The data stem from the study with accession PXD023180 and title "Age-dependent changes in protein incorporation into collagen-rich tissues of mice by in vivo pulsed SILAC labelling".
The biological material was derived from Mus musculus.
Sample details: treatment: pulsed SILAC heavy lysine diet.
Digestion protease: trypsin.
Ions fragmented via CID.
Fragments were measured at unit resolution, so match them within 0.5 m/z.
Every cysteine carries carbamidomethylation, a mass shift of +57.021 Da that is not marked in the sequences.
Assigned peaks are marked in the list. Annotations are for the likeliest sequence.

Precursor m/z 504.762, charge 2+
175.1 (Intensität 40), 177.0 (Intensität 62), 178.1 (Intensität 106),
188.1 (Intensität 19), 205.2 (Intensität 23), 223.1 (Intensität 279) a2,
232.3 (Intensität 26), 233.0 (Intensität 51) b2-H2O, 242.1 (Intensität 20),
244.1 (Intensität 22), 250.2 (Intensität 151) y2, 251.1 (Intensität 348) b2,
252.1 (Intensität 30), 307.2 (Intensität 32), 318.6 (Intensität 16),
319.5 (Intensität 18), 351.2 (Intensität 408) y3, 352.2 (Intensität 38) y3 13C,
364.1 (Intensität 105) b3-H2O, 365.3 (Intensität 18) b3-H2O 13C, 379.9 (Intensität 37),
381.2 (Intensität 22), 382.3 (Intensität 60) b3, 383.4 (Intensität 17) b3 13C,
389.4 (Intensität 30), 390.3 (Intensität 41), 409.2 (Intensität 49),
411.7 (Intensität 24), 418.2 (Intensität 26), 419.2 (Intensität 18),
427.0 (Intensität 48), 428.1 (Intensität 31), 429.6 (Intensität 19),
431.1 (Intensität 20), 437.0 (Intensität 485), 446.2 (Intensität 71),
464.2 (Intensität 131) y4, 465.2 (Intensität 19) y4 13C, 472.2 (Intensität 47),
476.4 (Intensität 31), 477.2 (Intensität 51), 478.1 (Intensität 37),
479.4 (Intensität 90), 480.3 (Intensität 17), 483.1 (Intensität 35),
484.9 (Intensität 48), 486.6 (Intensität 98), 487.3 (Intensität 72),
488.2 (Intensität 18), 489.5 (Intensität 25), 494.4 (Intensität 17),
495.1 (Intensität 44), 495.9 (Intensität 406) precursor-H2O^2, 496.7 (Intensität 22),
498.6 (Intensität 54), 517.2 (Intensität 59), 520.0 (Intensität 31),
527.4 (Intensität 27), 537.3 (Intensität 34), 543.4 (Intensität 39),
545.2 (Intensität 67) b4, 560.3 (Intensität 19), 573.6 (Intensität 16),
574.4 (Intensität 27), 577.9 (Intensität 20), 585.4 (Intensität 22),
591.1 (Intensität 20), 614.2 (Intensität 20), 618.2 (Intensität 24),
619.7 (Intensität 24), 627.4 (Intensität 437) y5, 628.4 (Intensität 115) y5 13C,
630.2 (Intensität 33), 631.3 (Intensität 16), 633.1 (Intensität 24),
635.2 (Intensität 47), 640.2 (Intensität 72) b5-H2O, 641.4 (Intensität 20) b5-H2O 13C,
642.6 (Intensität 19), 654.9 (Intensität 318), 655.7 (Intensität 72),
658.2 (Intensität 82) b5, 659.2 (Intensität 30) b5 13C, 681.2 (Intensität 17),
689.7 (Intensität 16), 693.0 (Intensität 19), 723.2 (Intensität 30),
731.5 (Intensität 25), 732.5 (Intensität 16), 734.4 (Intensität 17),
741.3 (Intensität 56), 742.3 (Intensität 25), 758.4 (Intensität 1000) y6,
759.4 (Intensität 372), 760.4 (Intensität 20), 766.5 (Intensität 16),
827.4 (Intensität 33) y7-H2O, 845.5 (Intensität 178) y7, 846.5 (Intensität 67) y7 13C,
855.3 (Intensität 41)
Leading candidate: YSMYLTPK(+6)
Conf.: 99%
Close rivals: none
Mods: a heavy SILAC label on K8; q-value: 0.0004; Neutral mass: 1007.509 Da; Order not fixed by the main ion series: P7-K8